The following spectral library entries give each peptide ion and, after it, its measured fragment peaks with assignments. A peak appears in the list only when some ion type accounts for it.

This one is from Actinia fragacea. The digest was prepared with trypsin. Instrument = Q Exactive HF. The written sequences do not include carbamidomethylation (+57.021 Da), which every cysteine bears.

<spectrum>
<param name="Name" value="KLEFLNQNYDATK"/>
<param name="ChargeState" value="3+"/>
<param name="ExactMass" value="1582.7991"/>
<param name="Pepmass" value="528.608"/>
<moz>839.393 822.356 711.329 631.378 597.286 518.296 434.223 390.201 371.227 319.197 248.160 242.186 147.112 136.075 130.086 129.102 120.081 102.055 101.071</moz>
<intensity>16 10 20 26 30 52 25 12 13 27 27 11 48 100 24 80 93 11 44</intensity>
<ann>"y7" "y7-NH3" "y6" "b5" "y5" "b4" "y4" "internal-LEF" "b3" "y3" "y2" "b2" "y1" "Y immonium" "y1-NH3" "y1-H2O" "F immonium" "E immonium" "Q immonium"</ann>
</spectrum>
Estimated confidence: very strong, 99%

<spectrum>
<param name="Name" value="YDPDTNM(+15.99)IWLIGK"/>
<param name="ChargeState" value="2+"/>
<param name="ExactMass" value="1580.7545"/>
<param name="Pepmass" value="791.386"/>
<moz>1303.672 1091.584 990.534 729.456 652.840 652.337 643.336 616.378 430.300 317.218 251.102 213.086 204.134 185.092 147.113 136.075 130.086 129.102</moz>
<intensity>13 22 13 13 53 43 16 26 24 32 18 33 100 19 24 45 10 28</intensity>
<ann>"y11" "y9" "y8" "y6" "y11++ isotope" "y11++" "y11-H2O++" "y5" "y4" "y3" "a2" "internal-DP" "y2" "internal-DP-CO" "y1" "Y immonium" "y1-NH3" "y1-H2O"</ann>
</spectrum>
Estimated confidence: very strong, 99%